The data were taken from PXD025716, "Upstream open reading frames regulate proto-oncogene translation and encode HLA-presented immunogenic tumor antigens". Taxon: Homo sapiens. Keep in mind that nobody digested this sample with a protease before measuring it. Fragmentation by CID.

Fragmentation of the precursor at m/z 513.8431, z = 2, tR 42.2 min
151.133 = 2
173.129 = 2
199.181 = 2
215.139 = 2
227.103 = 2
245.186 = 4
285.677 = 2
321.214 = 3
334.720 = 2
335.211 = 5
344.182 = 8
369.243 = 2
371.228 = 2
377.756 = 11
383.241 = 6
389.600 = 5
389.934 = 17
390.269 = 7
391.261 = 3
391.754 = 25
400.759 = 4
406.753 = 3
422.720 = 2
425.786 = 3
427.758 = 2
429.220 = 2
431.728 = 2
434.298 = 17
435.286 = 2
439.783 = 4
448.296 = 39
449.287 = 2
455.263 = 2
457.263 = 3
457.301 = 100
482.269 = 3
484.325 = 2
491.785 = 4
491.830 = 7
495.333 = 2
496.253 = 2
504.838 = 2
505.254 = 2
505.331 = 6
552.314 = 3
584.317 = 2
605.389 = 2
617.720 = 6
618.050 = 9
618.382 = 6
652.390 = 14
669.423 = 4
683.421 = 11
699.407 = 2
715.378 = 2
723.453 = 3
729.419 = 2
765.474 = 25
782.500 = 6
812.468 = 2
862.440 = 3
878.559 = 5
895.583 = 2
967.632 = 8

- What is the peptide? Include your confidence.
  RRVGTVLLI
Chance of being right: 99%

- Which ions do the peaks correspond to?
  448.296 is b8++ | 765.474 is b7-NH3 | 391.754 is b7++ | 652.390 is b6-NH3 | 383.241 is b7-NH3++ | 505.331 is p-NH3++ | 782.500 is b7 | 878.559 is b8-NH3 | 335.211 is b6++ | 245.186 is y2 | 439.783 is b8-NH3++ | 504.838 is p-H2O++ | 371.228 is internal-GTVL | 285.677 is b5++ | 895.583 is b8